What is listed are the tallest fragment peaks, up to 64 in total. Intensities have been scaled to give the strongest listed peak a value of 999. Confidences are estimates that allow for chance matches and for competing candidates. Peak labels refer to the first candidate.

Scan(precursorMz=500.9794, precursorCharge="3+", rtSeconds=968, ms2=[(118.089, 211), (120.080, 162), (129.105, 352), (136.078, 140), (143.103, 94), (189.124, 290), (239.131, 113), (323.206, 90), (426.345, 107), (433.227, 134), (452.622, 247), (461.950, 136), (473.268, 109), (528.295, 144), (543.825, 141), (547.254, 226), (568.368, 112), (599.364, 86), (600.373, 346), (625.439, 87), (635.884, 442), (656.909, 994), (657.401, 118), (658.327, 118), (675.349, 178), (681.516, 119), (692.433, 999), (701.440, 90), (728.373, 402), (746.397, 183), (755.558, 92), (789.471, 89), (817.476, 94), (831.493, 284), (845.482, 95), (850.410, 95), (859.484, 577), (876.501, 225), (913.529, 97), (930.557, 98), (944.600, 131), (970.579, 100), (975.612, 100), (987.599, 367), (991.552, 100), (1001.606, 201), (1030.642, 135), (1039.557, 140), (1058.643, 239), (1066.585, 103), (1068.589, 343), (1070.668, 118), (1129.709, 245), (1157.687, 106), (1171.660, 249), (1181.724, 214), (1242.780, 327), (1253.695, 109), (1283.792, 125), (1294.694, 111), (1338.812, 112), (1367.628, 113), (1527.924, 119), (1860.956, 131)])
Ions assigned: y1 118.089, Imm-F 120.080, y2 189.124, b3 433.227, int ERNK 528.295, b9^2 543.825, b4 547.254, b10^2 600.373, y6-NH3 625.439, b11^2 656.909, b11^2 isotope 657.401, b5-NH3 658.327, b5 675.349, b12^2 692.433, b6-H2O 728.373, b6 746.397, y7 755.558, a7 831.493, b7 859.484, b8-NH3 970.579, b8 987.599, b10-H2O 1181.724
Call: FERNKAIKVIIAV, probability 99%
Modifications: none; Molecular formula: C70H121N19O17; Theoretical neutral mass: 1499.9188 Da; Precursor mass error: -1.6 ppm; Intensity explained: 50%; Bonds covered: 10 of 12; Protein's organism: Homo sapiens

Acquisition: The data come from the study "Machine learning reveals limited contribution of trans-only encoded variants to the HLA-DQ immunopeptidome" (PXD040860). Sample from Homo sapiens. Sample details: run type: fraction series; strain: IHW09013; material: HLA-homozygous B lymphoblastoid cells; medium: RPMI with 15% fetal bovine serum and sodium pyruvate; extract: HLA-DQ-bound peptides (SPVL3 antibody affinity eluate); fraction: RP-HPLC fraction 22. No protease was used to prepare these peptides. The mass spectrometer used for acquisition was TripleTOF 5600.